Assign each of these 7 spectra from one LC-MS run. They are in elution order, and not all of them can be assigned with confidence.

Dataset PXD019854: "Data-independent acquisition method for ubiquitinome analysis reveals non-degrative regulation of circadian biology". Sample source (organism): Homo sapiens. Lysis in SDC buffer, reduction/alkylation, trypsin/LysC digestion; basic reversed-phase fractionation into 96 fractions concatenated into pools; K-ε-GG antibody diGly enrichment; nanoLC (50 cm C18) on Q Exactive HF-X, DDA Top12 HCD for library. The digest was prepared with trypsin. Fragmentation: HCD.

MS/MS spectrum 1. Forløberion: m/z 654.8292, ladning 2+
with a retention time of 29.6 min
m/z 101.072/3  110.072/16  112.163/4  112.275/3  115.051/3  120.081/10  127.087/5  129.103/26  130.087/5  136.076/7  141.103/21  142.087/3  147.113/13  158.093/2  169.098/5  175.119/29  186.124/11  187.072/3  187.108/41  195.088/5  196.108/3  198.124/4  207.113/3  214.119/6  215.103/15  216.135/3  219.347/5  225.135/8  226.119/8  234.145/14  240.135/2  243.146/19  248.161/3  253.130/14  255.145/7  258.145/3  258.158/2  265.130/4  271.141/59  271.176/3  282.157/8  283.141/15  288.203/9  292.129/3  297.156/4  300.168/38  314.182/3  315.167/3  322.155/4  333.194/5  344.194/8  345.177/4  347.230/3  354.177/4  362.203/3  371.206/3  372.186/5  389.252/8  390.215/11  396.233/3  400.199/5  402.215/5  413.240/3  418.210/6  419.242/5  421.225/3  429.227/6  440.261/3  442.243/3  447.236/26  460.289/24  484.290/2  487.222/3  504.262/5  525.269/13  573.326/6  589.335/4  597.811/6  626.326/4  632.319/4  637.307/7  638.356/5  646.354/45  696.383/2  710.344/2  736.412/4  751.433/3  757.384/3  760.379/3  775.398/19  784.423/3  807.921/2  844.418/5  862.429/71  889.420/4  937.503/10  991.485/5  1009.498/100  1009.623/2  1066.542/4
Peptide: GK[GG]FSEGEATLR
Match confidence: confident
Share of listed intensity explained: 46%
Bonds covered: 10 of 10
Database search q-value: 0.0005
Protein match: Glutamine--tRNA ligase (QARS1, P47897)
Order not fixed by the main ion series: none
Explained peaks:
120.081  Imm-F
158.093  y1-NH3
175.119  y1
187.072  int EG
271.176  y2-NH3
282.157  b2-H2O
283.141  b2-NH3
288.203  y2
300.168  b2
315.167  y6-NH3 2+
389.252  y3
390.215  int K[GG]F
419.242  a3
429.227  b3-H2O
447.236  b3
460.289  y4
589.335  y5
626.326  y10 2+
646.354  y6
757.384  y7-H2O
775.398  y7
844.418  y8-H2O
862.429  y8
991.485  y9-H2O
1009.498  y9

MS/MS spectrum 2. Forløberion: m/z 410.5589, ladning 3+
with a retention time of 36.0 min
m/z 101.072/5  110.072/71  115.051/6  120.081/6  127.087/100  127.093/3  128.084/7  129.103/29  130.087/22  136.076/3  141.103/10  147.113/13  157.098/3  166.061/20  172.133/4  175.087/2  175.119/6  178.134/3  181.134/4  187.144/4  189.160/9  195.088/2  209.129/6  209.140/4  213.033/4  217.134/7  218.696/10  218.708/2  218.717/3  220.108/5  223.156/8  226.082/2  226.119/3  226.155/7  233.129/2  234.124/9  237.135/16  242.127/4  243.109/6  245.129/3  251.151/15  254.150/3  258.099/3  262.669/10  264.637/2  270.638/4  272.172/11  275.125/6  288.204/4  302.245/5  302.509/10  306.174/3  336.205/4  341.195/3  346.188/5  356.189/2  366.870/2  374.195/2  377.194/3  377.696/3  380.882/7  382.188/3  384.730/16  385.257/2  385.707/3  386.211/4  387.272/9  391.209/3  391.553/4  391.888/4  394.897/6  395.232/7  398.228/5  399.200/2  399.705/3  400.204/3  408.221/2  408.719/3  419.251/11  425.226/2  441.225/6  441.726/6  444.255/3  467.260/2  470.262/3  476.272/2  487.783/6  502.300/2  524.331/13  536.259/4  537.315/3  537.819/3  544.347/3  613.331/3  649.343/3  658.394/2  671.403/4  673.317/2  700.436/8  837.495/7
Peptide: K[GG]NFLHLTDK
Match confidence: likely
Explained peaks:
110.072  Imm-H
120.081  Imm-F
129.103  y1-H2O
130.087  y1-NH3
147.113  y1
377.696  b5 2+
476.272  y4
613.331  y5

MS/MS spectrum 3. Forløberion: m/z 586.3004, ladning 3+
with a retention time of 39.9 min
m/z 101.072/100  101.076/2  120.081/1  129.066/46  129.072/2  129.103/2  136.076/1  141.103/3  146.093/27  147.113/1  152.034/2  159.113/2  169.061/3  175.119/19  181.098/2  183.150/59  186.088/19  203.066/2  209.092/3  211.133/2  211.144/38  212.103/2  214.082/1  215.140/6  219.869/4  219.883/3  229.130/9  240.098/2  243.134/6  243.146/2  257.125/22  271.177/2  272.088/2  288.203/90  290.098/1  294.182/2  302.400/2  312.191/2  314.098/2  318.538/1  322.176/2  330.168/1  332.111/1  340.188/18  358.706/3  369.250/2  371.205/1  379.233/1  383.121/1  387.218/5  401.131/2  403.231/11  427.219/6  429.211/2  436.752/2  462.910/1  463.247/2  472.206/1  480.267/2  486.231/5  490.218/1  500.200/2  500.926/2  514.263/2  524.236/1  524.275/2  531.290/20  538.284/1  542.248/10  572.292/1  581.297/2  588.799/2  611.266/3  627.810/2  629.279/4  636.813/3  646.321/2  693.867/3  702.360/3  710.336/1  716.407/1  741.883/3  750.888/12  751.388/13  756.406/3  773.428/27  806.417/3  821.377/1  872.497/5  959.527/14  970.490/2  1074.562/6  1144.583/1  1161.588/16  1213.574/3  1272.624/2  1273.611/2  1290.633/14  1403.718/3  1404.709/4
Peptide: AGQPLESDSVK[GG]QDIR
Match confidence: confident
Share of listed intensity explained: 84%
Bonds covered: 13 of 14
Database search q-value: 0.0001
Protein match: TBC1 domain family member 24 (TBC1D24, Q9ULP9)
Order not fixed by the main ion series: A1-G2
Explained peaks:
101.072  a2
129.066  b2
175.119  y1
183.150  int PL-CO
186.088  int GQ
203.066  int SD
211.144  int PL
215.140  int LE-CO
229.130  a3
240.098  b3-NH3
243.134  int LE
257.125  b3
271.177  y2-NH3
272.088  int SDS-H2O
288.203  y2
290.098  int SDS
314.098  int ESD-H2O
322.176  int PLE-H2O
330.168  int LES
332.111  int ESD
340.188  int PLE
371.205  int K[GG]Q
387.218  y5 2+
403.231  y3
427.219  int PLES
436.752  y6 2+
480.267  y7 2+
486.231  int K[GG]QD
500.926  y12 3+
514.263  y4-NH3
531.290  y4
542.248  int PLESD
572.292  y9-H2O 2+
581.297  y9 2+
629.279  int PLESDS
636.813  y10-H2O 2+
702.360  y11 2+
741.883  y12-H2O 2+
750.888  y12 2+
751.388  y12 2+ M+1
756.406  y5-NH3
773.428  y5
872.497  y6
959.527  y7
1074.562  y8
1161.588  y9
1272.624  y10-H2O
1273.611  y10-NH3
1290.633  y10
1403.718  y11

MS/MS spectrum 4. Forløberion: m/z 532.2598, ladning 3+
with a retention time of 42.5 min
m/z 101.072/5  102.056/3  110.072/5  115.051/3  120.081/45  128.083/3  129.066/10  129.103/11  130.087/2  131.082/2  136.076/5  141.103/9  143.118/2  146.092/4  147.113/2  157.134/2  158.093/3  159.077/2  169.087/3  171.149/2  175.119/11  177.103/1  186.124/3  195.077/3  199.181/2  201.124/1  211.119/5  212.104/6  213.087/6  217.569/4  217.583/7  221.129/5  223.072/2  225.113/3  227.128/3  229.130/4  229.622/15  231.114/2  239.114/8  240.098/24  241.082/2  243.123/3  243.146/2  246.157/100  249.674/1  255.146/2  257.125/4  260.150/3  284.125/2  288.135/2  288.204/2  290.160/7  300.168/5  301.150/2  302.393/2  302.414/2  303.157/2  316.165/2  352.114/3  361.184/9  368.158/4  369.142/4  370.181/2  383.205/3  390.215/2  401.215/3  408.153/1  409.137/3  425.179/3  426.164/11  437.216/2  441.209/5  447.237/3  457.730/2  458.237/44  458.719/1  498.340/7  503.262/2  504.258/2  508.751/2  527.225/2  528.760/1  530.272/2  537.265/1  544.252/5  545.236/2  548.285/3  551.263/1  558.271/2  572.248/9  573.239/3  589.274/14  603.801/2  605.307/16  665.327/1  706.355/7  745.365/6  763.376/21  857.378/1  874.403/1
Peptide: QQEGFK[GG]GTFPDAR
Match confidence: confident
Share of listed intensity explained: 66%
Bonds covered: 9 of 12
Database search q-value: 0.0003
Protein match: Non-POU domain-containing octamer-binding protein (NONO, Q15233)
Order not fixed by the main ion series: E3-F5
Explained peaks:
101.072  a1
102.056  Imm-E
120.081  Imm-F
131.082  int GT-CO
158.093  y1-NH3
159.077  int GT
175.119  y1
213.087  int PD
229.130  a2
229.622  y4 2+
239.114  b2-H2O
240.098  b2-NH3
246.157  y2
257.125  b2
284.125  int PDA
300.168  int K[GG]G
303.157  y5 2+
361.184  y3
368.158  b3-H2O
369.142  b3-NH3
383.205  int K[GG]GT-H2O
390.215  int FK[GG]
401.215  int K[GG]GT
425.179  b4-H2O
426.164  b4-NH3
441.209  y4-NH3
447.237  int GFK[GG]
458.237  y4
503.262  y8 2+
504.258  int GFK[GG]G
548.285  int FK[GG]GT
572.248  b5-H2O
605.307  y5
706.355  y6
745.365  y7-H2O
763.376  y7

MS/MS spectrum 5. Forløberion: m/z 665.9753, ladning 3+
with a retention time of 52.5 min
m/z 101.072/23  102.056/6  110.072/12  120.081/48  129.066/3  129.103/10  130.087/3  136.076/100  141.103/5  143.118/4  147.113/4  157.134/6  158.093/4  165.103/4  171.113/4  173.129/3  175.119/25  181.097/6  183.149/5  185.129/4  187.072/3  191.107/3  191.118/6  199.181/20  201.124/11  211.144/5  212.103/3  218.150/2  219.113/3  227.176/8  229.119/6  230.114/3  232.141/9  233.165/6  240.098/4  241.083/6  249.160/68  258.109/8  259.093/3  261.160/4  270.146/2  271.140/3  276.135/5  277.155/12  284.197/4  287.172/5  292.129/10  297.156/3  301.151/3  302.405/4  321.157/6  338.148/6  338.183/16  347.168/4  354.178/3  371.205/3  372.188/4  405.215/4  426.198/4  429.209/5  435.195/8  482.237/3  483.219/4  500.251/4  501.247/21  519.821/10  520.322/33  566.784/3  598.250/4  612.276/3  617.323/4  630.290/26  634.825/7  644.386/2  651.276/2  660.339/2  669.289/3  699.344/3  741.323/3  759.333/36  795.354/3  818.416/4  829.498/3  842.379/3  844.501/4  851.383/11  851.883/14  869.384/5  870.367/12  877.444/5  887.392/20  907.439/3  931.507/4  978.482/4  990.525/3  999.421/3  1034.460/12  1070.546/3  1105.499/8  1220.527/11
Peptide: LYQEK[GG]DAFQEEYYR
Match confidence: confident
Share of listed intensity explained: 65%
Bonds covered: 11 of 13
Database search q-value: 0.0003
Protein match: 1-acyl-sn-glycerol-3-phosphate acyltransferase delta (AGPAT4, Q9NRZ5)
Order not fixed by the main ion series: L1-Y2, E4-K5
Explained peaks:
101.072  Imm-Q
102.056  Imm-E
120.081  Imm-F
136.076  Imm-Y
158.093  y1-NH3
175.119  y1
187.072  int DA
191.118  int AF-CO
219.113  int AF
230.114  int QE-CO
240.098  int QE-H2O
241.083  int EE-H2O
249.160  a2
258.109  int QE
259.093  int EE
276.135  int FQ
277.155  b2
292.129  int YQ
321.157  y2-NH3
338.183  y2
354.178  int EK[GG]-H2O
372.188  int EK[GG]
405.215  b3
429.209  int K[GG]DA
435.195  y6-H2O 2+
482.237  int QEK[GG]-H2O
500.251  int QEK[GG]
501.247  y3
612.276  y4-H2O
630.290  y4
741.323  y5-H2O
759.333  y5
851.383  y12-H2O 2+
851.883  y12-H2O 2+ M+1
869.384  y6-H2O
870.367  y6-NH3
887.392  y6
1034.460  y7
1105.499  y8
1220.527  y9

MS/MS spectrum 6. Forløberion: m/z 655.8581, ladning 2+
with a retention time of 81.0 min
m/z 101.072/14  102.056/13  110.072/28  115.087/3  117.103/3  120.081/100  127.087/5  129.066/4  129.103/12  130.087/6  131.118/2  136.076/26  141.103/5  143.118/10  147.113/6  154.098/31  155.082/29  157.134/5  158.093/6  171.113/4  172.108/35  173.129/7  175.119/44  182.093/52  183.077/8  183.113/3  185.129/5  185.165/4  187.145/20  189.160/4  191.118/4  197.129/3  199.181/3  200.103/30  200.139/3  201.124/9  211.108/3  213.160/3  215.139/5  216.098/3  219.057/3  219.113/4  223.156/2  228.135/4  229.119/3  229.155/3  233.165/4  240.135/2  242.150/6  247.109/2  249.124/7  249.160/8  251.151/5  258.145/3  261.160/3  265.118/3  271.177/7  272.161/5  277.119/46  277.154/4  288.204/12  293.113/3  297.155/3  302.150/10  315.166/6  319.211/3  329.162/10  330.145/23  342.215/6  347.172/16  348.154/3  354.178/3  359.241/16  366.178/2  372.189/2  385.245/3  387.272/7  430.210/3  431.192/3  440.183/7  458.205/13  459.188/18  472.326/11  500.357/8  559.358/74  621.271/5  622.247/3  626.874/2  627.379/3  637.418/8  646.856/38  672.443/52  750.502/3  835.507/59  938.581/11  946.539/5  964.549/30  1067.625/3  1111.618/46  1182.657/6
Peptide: QAFEYISIALR
Match confidence: confident
Share of listed intensity explained: 74%
Bonds covered: 10 of 10
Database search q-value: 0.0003
Protein match: Spastin (SPAST, Q9UBP0)
Order not fixed by the main ion series: none
Explained peaks:
101.072  a1
102.056  Imm-E
120.081  Imm-F
136.076  Imm-Y
157.134  int IA-CO
158.093  y1-NH3
172.108  a2
173.129  int IS-CO
175.119  y1
182.093  b2-H2O
183.077  b2-NH3
183.113  int IS-H2O
185.129  int IA
191.118  int AF-CO
200.103  b2
201.124  int IS
219.113  int AF
249.124  int FE-CO
249.160  int YI-CO
265.118  int EY-CO
271.177  y2-NH3
272.161  int SIA
277.119  int FE
277.154  int YI
288.204  y2
293.113  int EY
329.162  b3-H2O
330.145  b3-NH3
342.215  y3-NH3
347.172  b3
348.154  int AFE
359.241  y3
385.245  int ISIA
440.183  int FEY
458.205  b4-H2O
459.188  b4-NH3
472.326  y4
559.358  y5
621.271  b5-H2O
622.247  b5-NH3
646.856  prec-H2O 2+
672.443  y6
835.507  y7
946.539  y8-H2O
964.549  y8
1111.618  y9
1182.657  y10

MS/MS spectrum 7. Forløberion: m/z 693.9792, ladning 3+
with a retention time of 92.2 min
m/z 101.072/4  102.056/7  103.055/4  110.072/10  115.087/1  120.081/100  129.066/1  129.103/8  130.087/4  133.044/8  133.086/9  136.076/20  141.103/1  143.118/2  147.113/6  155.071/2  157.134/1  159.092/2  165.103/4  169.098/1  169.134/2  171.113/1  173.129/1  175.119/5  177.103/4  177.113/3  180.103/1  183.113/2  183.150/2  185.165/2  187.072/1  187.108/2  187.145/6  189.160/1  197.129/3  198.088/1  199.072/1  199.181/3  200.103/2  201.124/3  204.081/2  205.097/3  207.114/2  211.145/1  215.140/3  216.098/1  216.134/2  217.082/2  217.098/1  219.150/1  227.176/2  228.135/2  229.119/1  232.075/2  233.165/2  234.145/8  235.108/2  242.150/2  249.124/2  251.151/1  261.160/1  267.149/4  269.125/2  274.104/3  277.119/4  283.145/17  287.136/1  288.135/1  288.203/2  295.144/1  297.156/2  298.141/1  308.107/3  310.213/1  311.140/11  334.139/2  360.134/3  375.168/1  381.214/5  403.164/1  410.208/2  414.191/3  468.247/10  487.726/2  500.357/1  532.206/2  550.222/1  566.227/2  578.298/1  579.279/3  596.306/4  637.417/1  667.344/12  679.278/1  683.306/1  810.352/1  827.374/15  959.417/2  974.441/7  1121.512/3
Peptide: YFVSEGFEFFC[Carbamidomethyl]AQSFSK
Match confidence: confident
Share of listed intensity explained: 75%
Bonds covered: 12 of 16
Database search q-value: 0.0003
Protein match: Aspartate aminotransferase, cytoplasmic (GOT1, P17174)
Order not fixed by the main ion series: Y1-F2, S4-G6, F7-E8
Explained peaks:
101.072  Imm-Q
102.056  Imm-E
120.081  Imm-F
129.103  y1-H2O
130.087  y1-NH3
133.044  Imm-C(cam)
136.076  Imm-Y
147.113  y1
169.098  int VS-H2O
177.103  int GF-CO
187.072  int EG
187.108  int VS
198.088  int QS-H2O
199.072  int SE-H2O
200.103  int AQ
204.081  int C[Carbamidomethyl]A-CO
205.097  int GF
207.114  int SF-CO
216.098  int QS
216.134  y2-H2O
217.082  int SE
217.098  int SF-H2O
232.075  int C[Carbamidomethyl]A
234.145  y2
235.108  int SF
249.124  int FE-CO
267.149  int FF-CO
269.125  int AQS-H2O
274.104  int SEG
277.119  int FE
283.145  a2
287.136  int AQS
295.144  int FF
308.107  int FC[Carbamidomethyl]
311.140  b2
334.139  int EGF
360.134  int C[Carbamidomethyl]AQ
381.214  y3
410.208  b3
414.191  y7 2+
468.247  y4
487.726  y8 2+
578.298  y5-H2O
579.279  y5-NH3
596.306  y5
667.344  y6
683.306  b6
810.352  y7-NH3
827.374  y7
959.417  b8
974.441  y8
1121.512  y9